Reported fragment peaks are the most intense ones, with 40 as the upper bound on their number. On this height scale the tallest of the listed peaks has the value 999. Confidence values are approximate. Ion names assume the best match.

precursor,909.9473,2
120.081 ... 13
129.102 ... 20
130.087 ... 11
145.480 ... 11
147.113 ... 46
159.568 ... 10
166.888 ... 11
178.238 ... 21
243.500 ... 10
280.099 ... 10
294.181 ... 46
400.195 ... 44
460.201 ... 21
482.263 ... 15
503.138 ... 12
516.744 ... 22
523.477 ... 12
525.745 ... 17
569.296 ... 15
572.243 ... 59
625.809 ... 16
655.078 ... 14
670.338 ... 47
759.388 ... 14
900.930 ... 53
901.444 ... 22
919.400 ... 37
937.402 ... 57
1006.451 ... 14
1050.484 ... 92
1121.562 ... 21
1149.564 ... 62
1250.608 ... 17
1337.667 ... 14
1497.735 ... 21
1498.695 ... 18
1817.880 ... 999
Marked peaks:
y1 +K	147.113
y2 +F	294.181
y4 +ST	482.263
y5 +S	569.296
y6 +T	670.338
b3 +RQD	400.195
b5 +GD	572.243
b8 +TYT	937.402
b9 +L	1050.484
b9++	525.745
b10 +V	1149.564
b11 +T	1250.608
b11++	625.809
y1-H2O	129.102
y1-NH3	130.087
b8-H2O	919.400
b8-H2O++	460.201
b9-H2O++	516.744
a10	1121.562
p-H2O++	900.930
p-NH3++	901.444
F immonium	120.081
Candidate sequences:
* RQDGDTYTLVTSSTFK (0.99)
Modified residues: none; Elemental formula: C78H123N21O29; Backbone bonds with an ion: 9 of 15; From protein: Fatty acid-binding protein, muscle (LOC113493519, A0A7E5VGA5); Location: 43-58; Observed mass: 1817.880 Da; Order taken from the database: R1-D3, G4-D5, T6-T8, S13-T14

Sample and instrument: The study covers Spodoptera frugiperda and Trichoplusia ni. Sample details: strain: High Five; material: cells; extract: tryptic peptides, high pH reversed-phase prefractionated; method: MaxQuant Andromeda peak list, HCD FTMS. Enzyme: trypsin. Peaks come from MaxQuant's processed lists, in which most multiply charged fragments are given as 1+.